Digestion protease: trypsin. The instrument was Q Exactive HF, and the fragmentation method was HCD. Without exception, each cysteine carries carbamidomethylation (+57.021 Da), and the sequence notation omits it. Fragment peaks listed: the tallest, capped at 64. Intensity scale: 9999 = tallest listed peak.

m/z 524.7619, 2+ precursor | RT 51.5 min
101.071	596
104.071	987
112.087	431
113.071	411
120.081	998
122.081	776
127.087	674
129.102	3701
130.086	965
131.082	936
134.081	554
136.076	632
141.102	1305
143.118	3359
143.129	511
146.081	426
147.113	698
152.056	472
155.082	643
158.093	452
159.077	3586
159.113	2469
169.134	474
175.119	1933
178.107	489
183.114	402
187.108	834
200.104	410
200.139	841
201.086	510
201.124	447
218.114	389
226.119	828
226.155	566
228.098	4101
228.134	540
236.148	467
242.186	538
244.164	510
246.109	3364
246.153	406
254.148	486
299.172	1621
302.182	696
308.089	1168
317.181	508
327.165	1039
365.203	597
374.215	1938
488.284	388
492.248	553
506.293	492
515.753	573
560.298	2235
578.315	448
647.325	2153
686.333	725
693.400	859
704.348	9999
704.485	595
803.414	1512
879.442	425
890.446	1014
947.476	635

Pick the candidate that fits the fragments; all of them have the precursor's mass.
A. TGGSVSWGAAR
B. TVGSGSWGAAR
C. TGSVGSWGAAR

Answer: C
Matched b and y ions by option: 8 for A, 8 for B and 11 for C.

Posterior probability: 99%
What each peak is: 175.119 (y1), 246.153 (y2), 374.215 (y4), 560.298 (y5), 647.325 (y6), 704.348 (y7), 803.414 (y8), 890.446 (y9), 947.476 (y10), 159.077 (b2), 246.109 (b3), 158.093 (y1-NH3), 686.333 (y7-H2O), 228.098 (b3-H2O), 327.165 (b4-H2O), 131.082 (a2), 218.114 (a3), 515.753 (precursor-H2O++), 159.113 (internal SV-CO), 187.108 (internal SV), 200.104 (internal GAA), 112.087 (R-NH3 immonium)